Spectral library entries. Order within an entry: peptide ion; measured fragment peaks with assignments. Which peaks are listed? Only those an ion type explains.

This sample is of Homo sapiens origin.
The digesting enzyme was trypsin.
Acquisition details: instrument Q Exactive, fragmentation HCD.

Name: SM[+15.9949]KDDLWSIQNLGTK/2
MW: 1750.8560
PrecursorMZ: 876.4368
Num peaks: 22
129.102 100 y1-H2O+
130.087 40 y1-NH3+
147.113 54 y1+
159.091 22 imm(W)
171.077 14 b2-CH4SO+
235.074 12 b2+
248.159 12 y2+
305.182 28 y3+
418.266 14 y4+
532.311 21 y5+
593.223 14 b5+
642.305 11 b6-CH4SO+
643.333 10 y6-NH3+
660.375 20 y6+
759.405 18 y13++
773.444 12 y7+
844.435 12 parent-CH4SO++
860.486 41 y8+
1046.565 32 y9+
1159.625 10 y10+
1274.651 11 y11+
1389.708 16 y12+
Confidence: confident, 99%

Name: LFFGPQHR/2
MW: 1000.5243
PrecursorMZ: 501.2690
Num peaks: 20
70.066 19 imm(P)
84.045 5 imm(Q-NH3)
86.097 76 imm(L/I)
101.072 3 imm(Q)
110.072 13 imm(H)
112.088 1 imm(R-NH3)
120.081 100 imm(F)
158.093 4 y1-NH3+
175.119 21 y1+
233.165 32 a2+
261.161 8 b2+
269.149 7 y4++
297.659 8 y5++
312.177 5 y2+
371.194 9 y6++
537.290 10 y4+
594.311 22 y5+
724.352 4 y6-NH3+
741.380 32 y6+
888.451 6 y7+
Confidence: confident, 99%